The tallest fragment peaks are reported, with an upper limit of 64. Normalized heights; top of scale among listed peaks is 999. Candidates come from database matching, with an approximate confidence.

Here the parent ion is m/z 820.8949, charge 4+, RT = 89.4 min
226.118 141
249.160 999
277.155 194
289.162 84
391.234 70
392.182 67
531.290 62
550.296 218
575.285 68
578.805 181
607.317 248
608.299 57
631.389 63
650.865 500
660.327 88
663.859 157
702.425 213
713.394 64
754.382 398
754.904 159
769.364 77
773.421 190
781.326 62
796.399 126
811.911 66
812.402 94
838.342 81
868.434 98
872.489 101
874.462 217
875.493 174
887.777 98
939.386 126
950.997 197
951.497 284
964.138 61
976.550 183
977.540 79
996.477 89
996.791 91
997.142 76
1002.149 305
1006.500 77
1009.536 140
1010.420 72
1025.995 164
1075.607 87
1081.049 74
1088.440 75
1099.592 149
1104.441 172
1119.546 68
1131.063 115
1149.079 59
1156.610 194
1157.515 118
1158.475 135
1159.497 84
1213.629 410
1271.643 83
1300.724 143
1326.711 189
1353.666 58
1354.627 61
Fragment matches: internal QP at 226.12; a_2+ at 249.16; b_2+ at 277.16; b_3+ at 392.18; y_11++ at 550.30; internal PSGSFV at 575.29; y_12++ at 578.81; y_13++ at 607.32; y_6+ at 631.39; y_14++ at 663.86; y_7+ at 702.43; y_15++ at 713.39; y_20++ at 951.00; y_20++ M+1 at 951.50; y_29+++ at 1002.15; y_11+ at 1099.59; y_23++ at 1149.08; y_12+ at 1156.61; y_13+ at 1213.63; y_25-NH3++ at 1271.64; y_14+ at 1326.71
ID: YIDNDTVYHMQPSGSFVIGGPQGDAGLTGRK
Reliability: 90%
Calculated mass: 3279.5619 Da
Intensity explained: 47%
Backbone bonds with an ion: 11 of 30
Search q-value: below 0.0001
Protein match: S-adenosylmethionine synthase (NEMVEDRAFT_v1g233095, A7SEP6)
Location: 228-258
Organism: Nematostella vectensis
Residues the ladder does not order: Y1-I2, N4-Y8, H9-Q11, P12-F16, P21-D24, G26-K31
Further peaks fit a co-eluting peptide: AGLQDFHVIEIENR (2+), giving y_2+ at 289.16; y_4+ at 531.29; y_5+ at 660.33; b_7+ at 769.36; b_8+ at 868.43; y_7+ at 872.49; y_8+ at 1009.54

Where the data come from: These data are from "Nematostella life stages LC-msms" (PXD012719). Sample species: Nematostella vectensis. The proteins had been digested by trypsin. Setup: Q Exactive, HCD.